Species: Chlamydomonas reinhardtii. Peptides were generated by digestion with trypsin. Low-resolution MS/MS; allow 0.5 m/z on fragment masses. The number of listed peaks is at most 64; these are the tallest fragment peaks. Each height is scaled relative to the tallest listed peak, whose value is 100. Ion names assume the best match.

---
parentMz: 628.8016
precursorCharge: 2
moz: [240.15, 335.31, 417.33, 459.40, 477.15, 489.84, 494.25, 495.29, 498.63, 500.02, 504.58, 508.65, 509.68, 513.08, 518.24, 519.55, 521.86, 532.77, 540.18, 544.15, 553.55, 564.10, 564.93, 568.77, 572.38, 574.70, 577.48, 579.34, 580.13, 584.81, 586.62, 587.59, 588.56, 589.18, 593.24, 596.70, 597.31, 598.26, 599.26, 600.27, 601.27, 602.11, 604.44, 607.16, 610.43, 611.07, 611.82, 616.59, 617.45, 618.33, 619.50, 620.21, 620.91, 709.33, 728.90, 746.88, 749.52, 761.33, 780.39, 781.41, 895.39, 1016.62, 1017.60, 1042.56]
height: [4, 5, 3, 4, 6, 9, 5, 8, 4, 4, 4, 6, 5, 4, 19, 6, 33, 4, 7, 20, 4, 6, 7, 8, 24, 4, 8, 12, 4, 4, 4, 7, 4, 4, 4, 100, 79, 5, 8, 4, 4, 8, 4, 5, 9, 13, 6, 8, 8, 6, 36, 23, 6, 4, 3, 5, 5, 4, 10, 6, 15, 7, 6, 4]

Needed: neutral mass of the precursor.
1255.589 Da, calculated as (m/z − 1.00728) × 2.

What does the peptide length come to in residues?
10 residues.

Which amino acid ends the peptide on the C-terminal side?
Arginine [R].

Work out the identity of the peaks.
417.33	y3+
518.24	y4+
780.39	y6+
895.39	y7+
1042.56	y8+
521.86	y8++
572.38	y9++
477.15	b4+
619.50	precursor-H2O++
781.41	y6+ 13C

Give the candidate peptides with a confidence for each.
LTM(ox)DFDTNKR [0.99]

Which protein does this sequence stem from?
Uncharacterized protein (CHLRE_12g498250v5, A8JGK1), residues 24 to 33.

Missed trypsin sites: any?
1 found, after K9.

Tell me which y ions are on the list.
y3, y4, y6, y7, y8 and y9.

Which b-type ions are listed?
b4.